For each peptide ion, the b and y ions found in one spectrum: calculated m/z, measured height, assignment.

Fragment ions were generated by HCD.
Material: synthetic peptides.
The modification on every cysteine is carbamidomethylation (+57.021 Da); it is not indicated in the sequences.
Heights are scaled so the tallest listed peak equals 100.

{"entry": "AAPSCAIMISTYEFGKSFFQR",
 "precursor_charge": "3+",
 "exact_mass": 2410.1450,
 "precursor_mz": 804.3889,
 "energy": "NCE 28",
 "peaks": [[143.08,9,"b2"],[175.12,6,"y1"],[406.72,5,"y6(2+)"],[508.77,6,"y8(2+)"],[597.31,5,"y4"],[684.35,14,"y5"],[705.35,10,"y11(2+)"],[748.86,26,"y12(2+)"],[805.40,100,"y13(2+)"],[869.46,11,"y7"],[870.92,38,"y14(2+)"],[927.47,23,"y15(2+)"],[962.98,21,"y16(2+)"],[1016.53,15,"y8"],[1043.00,22,"y17(2+)"],[1086.52,25,"y18(2+)"],[1135.04,18,"y19(2+)"],[1145.57,8,"y9"],[1496.72,10,"y12"],[1609.80,4,"y13"]]}

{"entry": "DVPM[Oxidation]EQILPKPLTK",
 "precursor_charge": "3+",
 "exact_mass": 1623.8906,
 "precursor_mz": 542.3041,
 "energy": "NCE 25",
 "peaks": [[147.11,1,"y1"],[215.10,13,"b2"],[248.16,1,"y2"],[342.23,2,"y6(2+)"],[398.77,1,"y7(2+)"],[458.30,3,"y4"],[519.34,1,"y9(2+)"],[583.86,2,"y10(2+)"],[657.38,4,"y11(2+)"],[683.45,11,"y6"],[705.90,100,"y12(2+)"],[796.53,2,"y7"],[829.38,1,"b7"],[909.61,1,"y8"],[1037.67,1,"y9"],[1166.71,1,"y10"]]}

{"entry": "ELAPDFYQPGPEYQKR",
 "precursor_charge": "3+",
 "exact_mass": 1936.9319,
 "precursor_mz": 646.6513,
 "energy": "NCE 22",
 "peaks": [[175.12,1,"y1"],[216.14,1,"y3(2+)"],[243.13,15,"b2"],[314.17,10,"b3"],[410.72,1,"y6(2+)"],[411.22,1,"b4"],[487.76,12,"y8(2+)"],[551.79,4,"y9(2+)"],[633.32,10,"y10(2+)"],[673.32,1,"b6"],[706.85,9,"y11(2+)"],[764.36,9,"y12(2+)"],[812.89,100,"y13(2+)"],[820.43,1,"y6"],[848.41,33,"y14(2+)"],[904.95,1,"y15(2+)"],[974.51,6,"y8"]]}

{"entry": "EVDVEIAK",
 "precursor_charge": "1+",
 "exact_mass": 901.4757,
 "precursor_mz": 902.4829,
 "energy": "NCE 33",
 "peaks": [[147.11,15,"y1"],[218.15,33,"y2"],[229.12,21,"b2"],[331.23,37,"y3"],[344.15,100,"b3"],[443.21,42,"b4"],[460.28,30,"y4"],[559.34,23,"y5"],[572.26,60,"b5"],[674.37,8,"y6"],[685.34,11,"b6"]]}

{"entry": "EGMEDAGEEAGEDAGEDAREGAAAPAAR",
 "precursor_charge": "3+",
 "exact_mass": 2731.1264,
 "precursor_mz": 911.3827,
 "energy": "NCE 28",
 "peaks": [[175.12,11,"y1"],[187.07,24,"b2"],[246.16,2,"y2"],[318.11,12,"b3"],[414.25,8,"y4"],[447.15,6,"b4"],[485.26,5,"y10(2+)"],[520.78,57,"y11(2+)"],[556.32,3,"y6"],[562.18,6,"b5"],[578.30,12,"y12(2+)"],[633.22,4,"b6"],[642.82,2,"y13(2+)"],[671.33,15,"y14(2+)"],[684.38,8,"y8"],[690.24,3,"b7"],[706.85,72,"y15(2+)"],[764.36,29,"y16(2+)"],[813.42,4,"y9"],[819.28,3,"b8"],[828.88,10,"y17(2+)"],[857.39,79,"y18(2+)"],[892.91,70,"y19(2+)"],[957.43,67,"y20(2+)"],[1019.36,2,"b10"],[1021.95,28,"y21(2+)"],[1040.56,11,"y11"],[1050.46,100,"y22(2+)"],[1085.98,56,"y23(2+)"],[1143.50,35,"y24(2+)"],[1155.59,2,"y12"],[1208.02,17,"y25(2+)"],[1273.54,2,"y26(2+)"]]}

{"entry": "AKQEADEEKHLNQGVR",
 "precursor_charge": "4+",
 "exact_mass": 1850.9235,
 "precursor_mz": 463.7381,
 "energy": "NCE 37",
 "peaks": [[110.07,46,"H immonium"],[175.12,53,"y1"],[200.14,34,"b2"],[229.12,2,"b4(2+)"],[230.14,1,"y4(2+)"],[264.64,2,"b5(2+)"],[274.19,14,"y2"],[287.16,1,"y5(2+)"],[322.16,1,"b6(2+)"],[328.20,20,"b3"],[331.21,72,"y3"],[412.23,69,"y7(2+)"],[457.24,16,"b4"],[459.27,61,"y4"],[465.23,1,"b12(3+)"],[465.90,4,"y12(3+)"],[476.28,22,"y8(2+)"],[528.28,4,"b5"],[540.80,13,"y9(2+)"],[573.31,100,"y5"],[583.78,2,"b10(2+)"],[594.30,2,"y15(3+)"],[605.32,13,"y10(2+)"],[640.32,1,"b11(2+)"],[643.30,8,"b6"],[662.83,21,"y11(2+)"],[686.39,94,"y6"],[698.35,19,"y12(2+)"],[762.87,5,"y13(2+)"],[772.35,1,"b7"],[823.45,68,"y7"],[901.39,1,"b8"],[951.55,7,"y8"],[1029.48,2,"b9"],[1080.59,3,"y9"]]}

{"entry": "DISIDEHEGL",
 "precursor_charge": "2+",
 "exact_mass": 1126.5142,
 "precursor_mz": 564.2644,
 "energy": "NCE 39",
 "peaks": [[132.10,13,"y1"],[189.12,6,"y2"],[229.12,91,"b2"],[316.15,45,"b3"],[318.17,6,"y3"],[350.15,3,"y6(2+)"],[450.21,1,"y8(2+)"],[455.22,100,"y4"],[584.27,23,"y5"],[699.29,40,"y6"],[812.38,7,"y7"],[899.41,29,"y8"]]}